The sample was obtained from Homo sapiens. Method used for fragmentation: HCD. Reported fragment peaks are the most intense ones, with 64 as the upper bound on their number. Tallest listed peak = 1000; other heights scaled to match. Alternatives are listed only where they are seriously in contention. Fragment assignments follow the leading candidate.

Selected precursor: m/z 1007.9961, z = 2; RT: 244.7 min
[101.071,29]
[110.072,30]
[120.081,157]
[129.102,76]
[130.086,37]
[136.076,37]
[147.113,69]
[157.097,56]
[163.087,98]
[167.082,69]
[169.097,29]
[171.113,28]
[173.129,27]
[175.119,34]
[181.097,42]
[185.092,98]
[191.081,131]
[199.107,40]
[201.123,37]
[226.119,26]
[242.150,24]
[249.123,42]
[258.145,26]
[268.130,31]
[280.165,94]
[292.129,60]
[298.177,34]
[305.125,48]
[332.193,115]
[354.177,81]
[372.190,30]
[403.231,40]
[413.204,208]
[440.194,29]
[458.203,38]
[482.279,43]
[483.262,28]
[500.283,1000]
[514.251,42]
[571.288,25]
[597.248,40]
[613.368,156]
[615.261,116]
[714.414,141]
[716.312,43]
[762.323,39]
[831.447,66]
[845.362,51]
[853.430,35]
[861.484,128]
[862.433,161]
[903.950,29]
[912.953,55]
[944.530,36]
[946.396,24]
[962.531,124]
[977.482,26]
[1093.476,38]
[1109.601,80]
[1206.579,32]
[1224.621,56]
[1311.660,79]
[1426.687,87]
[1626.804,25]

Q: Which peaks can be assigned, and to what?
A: 147.11 [y1 +K]; 332.19 [y3 +GQ]; 403.23 [y4 +A]; 500.28 [y5 +P]; 613.37 [y6 +L]; 714.41 [y7 +T]; 861.48 [y8 +F]; 962.53 [y9 +T]; 1109.60 [y10 +F]; 1224.62 [y11 +D]; 1311.66 [y12 +S]; 1426.69 [y13 +D]; 1626.80 [y15 +SL]; 862.43 [y16^2+ +P]; 912.95 [y17^2+ +T]; 191.08 [b1 +[Carbamyl]-F]; 292.13 [b2 +T]; 129.10 [y1-18]; 130.09 [y1-17]; 258.15 [y2-17]; 483.26 [y5-17]; 944.53 [y9-18]; 853.43 [y16-18^2+]; 903.95 [y17-18^2+]; 458.20 [b4-18]; 571.29 [b5-18]; 163.09 [a1]; 157.10 [int(PS-28)]; 167.08 [int(PS-18)]; 169.10 [int(PA)]; 171.11 [int(TP-28)]; 173.13 [int(SL-28)]; 181.10 [int(TP-18)]; 185.09 [int(PS)]; 199.11 [int(TP)]; 201.12 [int(SL)]; 226.12 [int(PAG)]; 249.12 [int(FT)]; 280.17 [int(PSL-18)]; 298.18 [int(PSL)]; 354.18 [int(PAGQ)]; 413.20 [int(PSLD)]; 615.26 [int(PSLDSD)]; 101.07 [imm. Q]; 120.08 [imm. F]

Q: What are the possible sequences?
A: [Carbamyl]-FTPSLDSDFTFTLPAGQK
ID confidence: 99%